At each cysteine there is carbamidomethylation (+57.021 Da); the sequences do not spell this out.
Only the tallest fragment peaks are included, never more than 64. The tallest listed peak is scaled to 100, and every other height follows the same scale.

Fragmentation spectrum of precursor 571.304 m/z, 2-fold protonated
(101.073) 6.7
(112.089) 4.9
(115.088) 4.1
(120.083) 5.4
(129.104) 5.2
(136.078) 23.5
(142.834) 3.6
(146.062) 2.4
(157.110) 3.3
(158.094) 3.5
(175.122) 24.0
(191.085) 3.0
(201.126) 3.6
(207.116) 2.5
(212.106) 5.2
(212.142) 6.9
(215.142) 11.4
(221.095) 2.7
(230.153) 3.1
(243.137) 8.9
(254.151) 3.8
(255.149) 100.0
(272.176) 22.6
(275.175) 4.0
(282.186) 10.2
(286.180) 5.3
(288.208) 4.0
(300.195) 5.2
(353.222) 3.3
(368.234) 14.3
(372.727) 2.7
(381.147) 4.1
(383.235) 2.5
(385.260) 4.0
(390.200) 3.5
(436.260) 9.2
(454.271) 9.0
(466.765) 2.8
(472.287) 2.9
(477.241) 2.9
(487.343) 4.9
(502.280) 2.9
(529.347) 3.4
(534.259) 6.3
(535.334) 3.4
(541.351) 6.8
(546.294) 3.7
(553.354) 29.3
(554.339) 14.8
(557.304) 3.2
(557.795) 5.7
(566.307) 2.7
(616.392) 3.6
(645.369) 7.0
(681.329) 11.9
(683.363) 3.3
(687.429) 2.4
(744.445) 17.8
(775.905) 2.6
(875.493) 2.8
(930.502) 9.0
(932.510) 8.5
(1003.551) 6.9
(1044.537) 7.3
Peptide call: PNGEVVEELR (prob. 0.90)
Calculated mass: 1140.5775 Da
Share of listed intensity explained: 19%
Observed mass: 1140.593 Da
Order not shown by the fragments: G3-E4
Peak labels: 112.089 -> imm. R-NH3; 157.110 -> y1-H2O; 158.094 -> y1-NH3; 175.122 -> y1; 212.106 -> b2; 288.208 -> y2; 372.727 -> y6^2; 381.147 -> b4-NH3; 546.294 -> y4; 645.369 -> y5; 744.445 -> y6; 930.502 -> y8; 1044.537 -> y9
Apparently also in the isolation window: YGQSFQAGMGAEAIKR (3+), giving 221.095 -> b2; 487.343 -> y4; 687.429 -> y6; 875.493 -> y8; 932.510 -> y9; 1003.551 -> y10

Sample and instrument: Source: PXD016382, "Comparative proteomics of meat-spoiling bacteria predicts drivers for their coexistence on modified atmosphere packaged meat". Sample conditions: material: bacterial cells; medium: meat simulation medium; time: exponential growth phase. Enzyme used for proteolysis: trypsin. Peptides were fragmented with HCD and the spectra were recorded on Q Exactive HF-X.